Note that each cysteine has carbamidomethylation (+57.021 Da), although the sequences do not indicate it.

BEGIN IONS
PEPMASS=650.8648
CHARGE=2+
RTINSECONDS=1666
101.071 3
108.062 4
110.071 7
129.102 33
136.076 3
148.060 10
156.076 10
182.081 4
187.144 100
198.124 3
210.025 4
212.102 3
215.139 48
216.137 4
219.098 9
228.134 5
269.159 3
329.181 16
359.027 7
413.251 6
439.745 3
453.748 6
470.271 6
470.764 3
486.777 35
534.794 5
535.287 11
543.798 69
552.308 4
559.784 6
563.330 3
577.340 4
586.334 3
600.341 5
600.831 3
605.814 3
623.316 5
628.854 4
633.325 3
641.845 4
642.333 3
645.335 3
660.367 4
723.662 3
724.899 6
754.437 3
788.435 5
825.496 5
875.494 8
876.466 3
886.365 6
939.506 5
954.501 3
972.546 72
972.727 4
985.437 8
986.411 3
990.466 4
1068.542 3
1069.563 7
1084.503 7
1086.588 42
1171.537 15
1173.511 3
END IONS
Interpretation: TINPSKRITAAE 0.95; or TINPAKRITASE 0.05
Another sequence also explains some of the peaks.
Mass error: +0.3 ppm | Cleavages seen: 7 of 11 | Neutral mass: 1299.715 Da
Interpreted peaks, assuming the first: a(2) (187.14), y(9) (972.55), y(10)++ (543.80), b(2) (215.14), y(10) (1086.59), y(9)++ (486.78), b(3) (329.18), y(10)-NH3++ (535.29), y(1) (148.06), y(2) (219.10), y(8) (875.49), y(10)-NH3 (1069.56), internal IN (228.13), y(11)++ (600.34), y(10)-H2O++ (534.79), y(6) (660.37), b(11)++ (577.34), internal NP (212.10)

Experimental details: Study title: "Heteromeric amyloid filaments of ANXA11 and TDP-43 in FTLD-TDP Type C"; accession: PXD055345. Biological source: Homo sapiens. Sarkosyl-insoluble filaments were extracted from cortex of individuals with FTLD-TDP Type C and analysed by chymotryptic peptide mass spectrometry. The aim was to identify the proteins that make up the filaments, including ANXA11 together with TDP-43. Runs are STAGE-tip peptide fractions from two individuals. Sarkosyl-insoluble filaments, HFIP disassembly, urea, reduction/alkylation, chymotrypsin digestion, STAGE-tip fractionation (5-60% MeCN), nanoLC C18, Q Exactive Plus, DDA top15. Recorded for this sample: material: prefrontal cortex, sarkosyl-insoluble filament extract; clinical group: FTLD-TDP type C; extract: sarkosyl-insoluble, chymotrypsin digest; fraction: 2. Enzyme used for proteolysis: chymotrypsin. Fragmentation by HCD; spectra measured on Q Exactive Plus.